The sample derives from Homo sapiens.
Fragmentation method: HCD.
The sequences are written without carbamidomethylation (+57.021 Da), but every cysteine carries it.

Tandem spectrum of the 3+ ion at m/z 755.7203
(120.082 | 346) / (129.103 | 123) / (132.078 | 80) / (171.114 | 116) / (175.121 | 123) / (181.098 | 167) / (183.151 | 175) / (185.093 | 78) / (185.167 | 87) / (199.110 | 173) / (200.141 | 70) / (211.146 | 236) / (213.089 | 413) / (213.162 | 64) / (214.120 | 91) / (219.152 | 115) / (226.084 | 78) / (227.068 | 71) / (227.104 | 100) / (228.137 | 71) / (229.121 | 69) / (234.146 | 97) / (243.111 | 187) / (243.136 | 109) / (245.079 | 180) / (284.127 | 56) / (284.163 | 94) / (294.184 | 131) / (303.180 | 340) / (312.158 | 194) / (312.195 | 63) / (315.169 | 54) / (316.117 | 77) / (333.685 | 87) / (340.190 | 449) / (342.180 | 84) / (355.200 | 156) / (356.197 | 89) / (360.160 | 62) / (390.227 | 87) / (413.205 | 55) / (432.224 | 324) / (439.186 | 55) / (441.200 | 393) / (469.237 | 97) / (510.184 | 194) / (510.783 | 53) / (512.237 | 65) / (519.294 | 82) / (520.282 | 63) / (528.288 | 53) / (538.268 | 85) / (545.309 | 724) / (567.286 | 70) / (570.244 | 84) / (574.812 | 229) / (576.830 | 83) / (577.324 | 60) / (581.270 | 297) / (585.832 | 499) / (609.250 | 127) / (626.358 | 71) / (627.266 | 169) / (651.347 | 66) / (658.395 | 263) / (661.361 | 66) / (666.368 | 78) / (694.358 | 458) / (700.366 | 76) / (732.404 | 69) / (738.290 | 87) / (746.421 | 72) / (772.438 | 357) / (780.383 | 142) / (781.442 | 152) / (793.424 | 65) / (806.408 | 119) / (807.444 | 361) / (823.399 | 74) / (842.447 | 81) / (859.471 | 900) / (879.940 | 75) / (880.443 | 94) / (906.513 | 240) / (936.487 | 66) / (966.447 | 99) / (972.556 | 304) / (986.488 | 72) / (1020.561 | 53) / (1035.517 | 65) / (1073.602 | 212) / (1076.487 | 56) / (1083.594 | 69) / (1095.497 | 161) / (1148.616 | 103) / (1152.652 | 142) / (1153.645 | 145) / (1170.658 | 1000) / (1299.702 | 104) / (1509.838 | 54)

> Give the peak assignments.
y1 at 175.121, y2 at 303.180, y3 at 432.224, y4 at 545.309, y5 at 658.395, y6 at 772.438, y7 at 859.471, y8 at 972.556, y9 at 1073.602, y10 at 1170.658, y10++ at 585.832, y11 at 1299.702, y13 at 1509.838, b2 at 245.079, b3 at 316.117, b6 at 627.266, b9 at 966.447, b10 at 1095.497, y4-NH3 at 528.288, y7-NH3 at 842.447, y10-H2O at 1152.652, y10-H2O++ at 576.830, y10-NH3++ at 577.324, y13-H2O++ at 746.421, b2-H2O at 227.068, b5-H2O at 510.184, int PT-CO at 171.114, int PT-H2O at 181.098, int PL-CO at 183.151, int PD-CO at 185.093, int PT at 199.110, int NI-CO at 200.141, int PL at 211.146, int PD at 213.089, int EP at 227.104, int NI at 228.137, int VE at 229.121, int LE at 243.136, int DAP at 284.127, int PTL-H2O at 294.184, int PDV at 312.158, int PTL at 312.195, int LSN at 315.169, int EPL at 340.190, int PDVE at 441.200, int EPLE at 469.237, int PTLSNI at 626.358, y10-H2O M+1 at 1153.645

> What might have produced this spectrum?
EDAPDVEPLEPTLSNIIEQR (high, 99%)

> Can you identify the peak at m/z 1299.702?
The ion observed at m/z 1299.702 is y11. It represents the last 11 residues (EPTLSNIIEQR), charge 1+.

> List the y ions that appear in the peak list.
y1, y2, y3, y4, y5, y6, y7, y8, y9, y10, y11 and y13.

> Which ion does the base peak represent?
The peak at m/z 1170.658 comes from y10, that is, the last 10 residues (PTLSNIIEQR), charge 1+.